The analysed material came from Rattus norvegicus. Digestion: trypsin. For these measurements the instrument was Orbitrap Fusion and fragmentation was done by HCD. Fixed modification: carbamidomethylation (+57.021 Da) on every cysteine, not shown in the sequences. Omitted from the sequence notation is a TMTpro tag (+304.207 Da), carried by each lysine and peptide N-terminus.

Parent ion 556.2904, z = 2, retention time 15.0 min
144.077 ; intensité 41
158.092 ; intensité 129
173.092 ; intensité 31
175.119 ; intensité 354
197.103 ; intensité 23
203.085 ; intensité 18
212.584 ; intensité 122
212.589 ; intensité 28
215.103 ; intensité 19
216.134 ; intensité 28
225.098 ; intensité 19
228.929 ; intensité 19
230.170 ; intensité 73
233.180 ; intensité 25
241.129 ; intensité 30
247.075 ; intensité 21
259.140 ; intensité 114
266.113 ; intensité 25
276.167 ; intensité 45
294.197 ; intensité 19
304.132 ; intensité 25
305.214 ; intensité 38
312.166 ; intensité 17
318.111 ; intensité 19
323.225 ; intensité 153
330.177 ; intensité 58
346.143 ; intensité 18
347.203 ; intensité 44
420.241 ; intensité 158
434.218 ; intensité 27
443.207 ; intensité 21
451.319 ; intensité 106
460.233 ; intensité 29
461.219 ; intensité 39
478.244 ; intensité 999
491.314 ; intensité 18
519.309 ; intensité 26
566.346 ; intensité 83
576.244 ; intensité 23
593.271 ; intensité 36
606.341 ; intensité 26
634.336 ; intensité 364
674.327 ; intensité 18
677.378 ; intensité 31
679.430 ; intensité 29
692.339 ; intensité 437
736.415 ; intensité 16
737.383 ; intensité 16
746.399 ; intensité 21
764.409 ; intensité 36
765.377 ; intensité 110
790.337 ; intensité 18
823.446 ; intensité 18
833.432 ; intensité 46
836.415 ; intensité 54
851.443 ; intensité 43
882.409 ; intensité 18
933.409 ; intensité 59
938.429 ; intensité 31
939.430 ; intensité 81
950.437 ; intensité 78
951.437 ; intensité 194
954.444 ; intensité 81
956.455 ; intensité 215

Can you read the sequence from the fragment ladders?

The precursor is at m/z 556.2904, its charge is 2+, and its neutral mass is 1110.566 Da.

Here is the y series, read from the C-terminus and starting from water plus a proton (19.018):
y1 175.119: +156.101 = R
y2 276.167: +101.048 = T
y3 347.203: +71.036 = A
y4 478.244: +131.041 = M
y5 593.271: +115.027 = D
y6 692.339: +99.068 = V
Mass difference, last y ion to MH+: 419.23 = D with the terminal +304.21

b series, read from the N-terminus, beginning at a proton (1.007):
b1 420.241: +419.234 = D with the terminal +304.21
b2 519.309: +99.068 = V
b3 634.336: +115.027 = D
b4 765.377: +131.041 = M
b5 836.415: +71.038 = A
Subtracting water and the last b ion from MH+: 257.15 = a mass that would fit R + T

Assigned peptide DVDMATR, theoretical mass 1110.566 Da.

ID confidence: 0.99
Annotated peaks:
- 478.244: y4
- 692.339: y6
- 634.336: b3
- 175.119: y1
- 420.241: b1
- 158.092: y1-NH3
- 259.140: y2-NH3
- 765.377: b4
- 330.177: y3-NH3
- 836.415: b5
- 276.167: y2
- 347.203: y3
- 461.219: y4-NH3
- 305.214: whole tag
- 593.271: y5
- 173.092: int AT
- 460.233: y4-H2O
- 519.309: b2
- 606.341: a3
- 304.132: int MAT
- 576.244: y5-NH3
- 247.075: int DM
- 318.111: int DMA
- 215.103: int VD
- 491.314: a2
- 203.085: int MA
- 674.327: y6-H2O
- 346.143: int VDM
- 737.383: a4